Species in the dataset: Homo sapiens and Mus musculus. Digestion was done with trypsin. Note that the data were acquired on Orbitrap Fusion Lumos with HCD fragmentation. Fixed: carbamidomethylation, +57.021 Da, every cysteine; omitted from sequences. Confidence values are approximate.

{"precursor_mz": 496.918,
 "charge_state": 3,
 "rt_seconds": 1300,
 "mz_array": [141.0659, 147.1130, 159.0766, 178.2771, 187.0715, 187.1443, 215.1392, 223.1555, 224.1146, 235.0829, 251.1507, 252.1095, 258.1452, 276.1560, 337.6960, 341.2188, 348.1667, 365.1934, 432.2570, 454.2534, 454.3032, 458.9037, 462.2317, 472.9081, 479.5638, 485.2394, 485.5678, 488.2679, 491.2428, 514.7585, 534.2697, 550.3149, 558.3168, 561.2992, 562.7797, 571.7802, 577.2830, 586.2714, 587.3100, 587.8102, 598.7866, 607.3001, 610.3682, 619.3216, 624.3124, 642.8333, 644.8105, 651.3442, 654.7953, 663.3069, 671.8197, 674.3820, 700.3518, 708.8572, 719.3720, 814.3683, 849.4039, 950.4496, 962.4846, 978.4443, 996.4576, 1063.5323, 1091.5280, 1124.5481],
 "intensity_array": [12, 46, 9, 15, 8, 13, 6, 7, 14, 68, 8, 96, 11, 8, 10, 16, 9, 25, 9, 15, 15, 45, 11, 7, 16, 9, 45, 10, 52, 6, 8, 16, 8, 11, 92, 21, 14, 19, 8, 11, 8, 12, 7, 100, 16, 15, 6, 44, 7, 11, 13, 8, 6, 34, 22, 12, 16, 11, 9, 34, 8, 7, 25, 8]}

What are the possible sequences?
- NHIGMGVRYNAEK [99%]

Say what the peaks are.
m/z 147.11: y1
m/z 223.16: HI-CO internal
m/z 224.11: a2
m/z 235.08: b2-NH3
m/z 251.15: HI internal
m/z 252.11: b2
m/z 258.15: y2-H2O
m/z 276.16: y2
m/z 348.17: b3-NH3
m/z 365.19: b3
m/z 458.90: y12+++
m/z 491.24: p-NH3+++
m/z 514.76: b9++
m/z 534.27: y9++
m/z 562.78: y10++
m/z 571.78: b10++
m/z 598.79: b11-NH3++
m/z 607.30: b11++
m/z 619.32: y11++
m/z 663.31: b12-NH3++
m/z 671.82: b12++
m/z 1124.55: y10
Probable second peptide in the scan: ADQDRLDLEERK (3+, m/z 496.59): b2 187.07, y3 432.26, y4 561.30, y5 674.38, b7 814.37